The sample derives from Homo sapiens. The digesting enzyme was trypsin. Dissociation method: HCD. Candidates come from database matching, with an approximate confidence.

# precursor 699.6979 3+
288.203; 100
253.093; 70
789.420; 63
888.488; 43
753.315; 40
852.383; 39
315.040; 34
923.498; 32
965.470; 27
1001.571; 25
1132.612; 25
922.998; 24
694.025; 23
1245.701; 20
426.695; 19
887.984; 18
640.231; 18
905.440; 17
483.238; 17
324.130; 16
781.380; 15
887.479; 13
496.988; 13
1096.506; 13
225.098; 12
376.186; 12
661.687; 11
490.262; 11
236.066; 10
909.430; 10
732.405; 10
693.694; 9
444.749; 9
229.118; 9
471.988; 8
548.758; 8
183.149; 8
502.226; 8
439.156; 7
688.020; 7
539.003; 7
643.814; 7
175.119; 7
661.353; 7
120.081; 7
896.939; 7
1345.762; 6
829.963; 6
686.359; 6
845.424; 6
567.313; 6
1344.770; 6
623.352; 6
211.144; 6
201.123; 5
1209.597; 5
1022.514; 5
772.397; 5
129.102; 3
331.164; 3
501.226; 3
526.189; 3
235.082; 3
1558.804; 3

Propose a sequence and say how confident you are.
* DHADSNIVIMLVGNKSDLR, probability 99%

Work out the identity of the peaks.
y1 (175.119) | y2 (288.203) | y4 (490.262) | y6 (732.405) | y7 (789.420) | y8 (888.488) | y8²⁺ (444.749) | y9 (1001.571) | y10 (1132.612) | y11 (1245.701) | y11²⁺ (623.352) | y12 (1344.770) | y15²⁺ (829.963) | y16²⁺ (887.479) | y17²⁺ (922.998) | y18³⁺ (661.353) | b2 (253.093) | b3 (324.130) | b4 (439.156) | b5 (526.189) | b6 (640.231) | b7 (753.315) | b8 (852.383) | b8²⁺ (426.695) | b9 (965.470) | b9²⁺ (483.238) | b10 (1096.506) | b10²⁺ (548.758) | b11 (1209.597) | b17²⁺ (905.440) | y7-NH3 (772.397) | b2-H2O (235.082) | a2 (225.098) | precursor-H2O³⁺ (693.694) | precursor-NH3³⁺ (694.025) | internal-DL-CO (201.123) | internal-DL (229.118) | y18³⁺+i (661.687) | y16²⁺+i (887.984) | y17²⁺+i (923.498) | y12+i (1345.762)